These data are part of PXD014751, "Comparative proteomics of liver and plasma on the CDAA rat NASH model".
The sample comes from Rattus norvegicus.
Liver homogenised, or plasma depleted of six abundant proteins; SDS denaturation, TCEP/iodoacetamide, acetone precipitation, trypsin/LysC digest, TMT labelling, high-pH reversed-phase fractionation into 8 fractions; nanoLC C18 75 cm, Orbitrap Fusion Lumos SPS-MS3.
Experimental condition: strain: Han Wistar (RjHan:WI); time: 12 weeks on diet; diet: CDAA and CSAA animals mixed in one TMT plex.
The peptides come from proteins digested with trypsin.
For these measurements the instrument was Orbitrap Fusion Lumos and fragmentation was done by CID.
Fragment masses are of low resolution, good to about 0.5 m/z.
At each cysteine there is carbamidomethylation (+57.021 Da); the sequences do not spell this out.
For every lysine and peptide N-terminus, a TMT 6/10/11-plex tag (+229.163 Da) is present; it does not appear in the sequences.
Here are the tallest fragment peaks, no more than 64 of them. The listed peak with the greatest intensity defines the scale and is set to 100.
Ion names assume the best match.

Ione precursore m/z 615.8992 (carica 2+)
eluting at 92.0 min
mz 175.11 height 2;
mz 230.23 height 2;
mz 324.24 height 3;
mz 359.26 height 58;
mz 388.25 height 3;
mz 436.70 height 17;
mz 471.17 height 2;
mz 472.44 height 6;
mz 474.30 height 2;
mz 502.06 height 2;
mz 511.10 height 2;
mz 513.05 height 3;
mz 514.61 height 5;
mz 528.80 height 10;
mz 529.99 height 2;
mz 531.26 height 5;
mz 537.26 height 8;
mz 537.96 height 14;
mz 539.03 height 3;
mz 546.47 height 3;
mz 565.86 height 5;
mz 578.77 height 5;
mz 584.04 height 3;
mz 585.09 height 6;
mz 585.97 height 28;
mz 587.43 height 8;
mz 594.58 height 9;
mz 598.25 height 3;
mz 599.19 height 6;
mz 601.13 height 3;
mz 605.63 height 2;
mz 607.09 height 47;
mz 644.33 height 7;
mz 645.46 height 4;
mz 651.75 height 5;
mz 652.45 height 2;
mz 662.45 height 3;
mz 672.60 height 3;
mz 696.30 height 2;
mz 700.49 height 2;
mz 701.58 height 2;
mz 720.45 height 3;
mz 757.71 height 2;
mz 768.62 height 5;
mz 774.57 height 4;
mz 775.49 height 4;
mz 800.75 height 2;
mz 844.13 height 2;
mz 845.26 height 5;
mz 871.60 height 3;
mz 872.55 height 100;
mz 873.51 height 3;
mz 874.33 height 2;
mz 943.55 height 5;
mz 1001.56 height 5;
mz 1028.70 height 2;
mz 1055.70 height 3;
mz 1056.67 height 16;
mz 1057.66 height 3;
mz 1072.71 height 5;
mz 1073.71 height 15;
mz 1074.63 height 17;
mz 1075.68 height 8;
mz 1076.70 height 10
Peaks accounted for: 175.11 -> y1, 359.26 -> y3, 474.30 -> y4, 531.26 -> y5, 644.33 -> y6, 587.43 -> b1, 700.49 -> b2, 872.55 -> b4, 436.70 -> b4(2+), 943.55 -> b5, 1056.67 -> b6, 528.80 -> b6(2+), 672.60 -> a2, 1028.70 -> a6, 607.09 -> precursor-H2O(2+), 873.51 -> b4 13C, 1057.66 -> b6 13C
Top hit: KIGDALR [50%]; or KLGDALR [50%]
Neutral mass: 1229.784 Da